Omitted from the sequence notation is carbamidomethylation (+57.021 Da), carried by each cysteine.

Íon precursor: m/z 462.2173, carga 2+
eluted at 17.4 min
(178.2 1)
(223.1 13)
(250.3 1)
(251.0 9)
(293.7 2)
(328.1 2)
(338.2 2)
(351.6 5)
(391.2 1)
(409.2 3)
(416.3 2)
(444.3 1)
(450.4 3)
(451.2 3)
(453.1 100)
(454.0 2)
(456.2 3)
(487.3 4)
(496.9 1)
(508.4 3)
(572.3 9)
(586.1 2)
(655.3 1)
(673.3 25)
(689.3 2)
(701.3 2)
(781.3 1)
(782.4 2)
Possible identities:
#1 SYTYAYR (high, 99%)
Bond coverage: 4 of 6 | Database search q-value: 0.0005 | Protein: Large ribosomal subunit protein bL20 (rplT, A0A2T5IQY7) | Protein positions: 42-48 | Protein's organism: Trichococcus patagoniensis | Observed mass: 922.420 Da | Residues whose order the peaks leave open: S1-Y2, Y6-R7
Fragment ions: 338.2 y2, 409.2 y3, 572.3 y4, 673.3 y5, 251.0 b2, 655.3 y5-H2O, 328.1 y5-H2O++, 223.1 a2, 487.3 a4, 453.1 precursor-H2O++

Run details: The sample material stems from Trichococcus patagoniensis. Sample conditions: strain: DSM 18806T; material: cells; treatment: growth at 30 °C; extract: French press lysate, in-gel tryptic digest; fraction: gel slice d. Peptides were generated by digestion with trypsin. The fragmentation method was CID, and the measurements were made on LTQ Orbitrap. Fragment masses are of low resolution, good to about 0.5 m/z.